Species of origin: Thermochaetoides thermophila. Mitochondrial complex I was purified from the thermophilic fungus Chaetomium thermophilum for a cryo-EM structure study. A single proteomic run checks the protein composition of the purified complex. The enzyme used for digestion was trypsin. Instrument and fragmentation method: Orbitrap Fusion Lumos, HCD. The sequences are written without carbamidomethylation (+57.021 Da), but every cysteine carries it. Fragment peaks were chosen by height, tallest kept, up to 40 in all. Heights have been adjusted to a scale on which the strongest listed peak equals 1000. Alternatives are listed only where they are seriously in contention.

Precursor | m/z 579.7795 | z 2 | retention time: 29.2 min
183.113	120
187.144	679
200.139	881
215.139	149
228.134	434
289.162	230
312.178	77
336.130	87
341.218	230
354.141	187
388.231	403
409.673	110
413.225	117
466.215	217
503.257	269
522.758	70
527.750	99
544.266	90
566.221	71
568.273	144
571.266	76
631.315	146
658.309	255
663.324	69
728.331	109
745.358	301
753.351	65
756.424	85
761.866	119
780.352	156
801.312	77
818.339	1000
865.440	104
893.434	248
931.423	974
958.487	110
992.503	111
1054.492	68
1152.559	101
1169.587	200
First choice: NLLCNMTHR
Confidence: very strong
Not ruled out: none found
Mods: only the fixed ones; Theoretical neutral mass: 1157.5434 Da; Precursor error: +0.9 ppm; Share of listed intensity explained: 51%; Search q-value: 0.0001; Source protein: Glutamate synthase [NADH] (CTHT_0008270, G0S005); Order taken from the database: H8-R9
Peak identities:
ion	m/z
a(2)	200.139
b(2)	228.134
y(2)	312.178
b(3)	341.218
y(6)²⁺	409.673
y(3)	413.225
y(7)²⁺	466.215
y(8)²⁺	522.758
y(4)	544.266
prec-NH3²⁺	571.266
y(5)	658.309
y(6)-NH3	801.312
y(6)	818.339
y(7)	931.423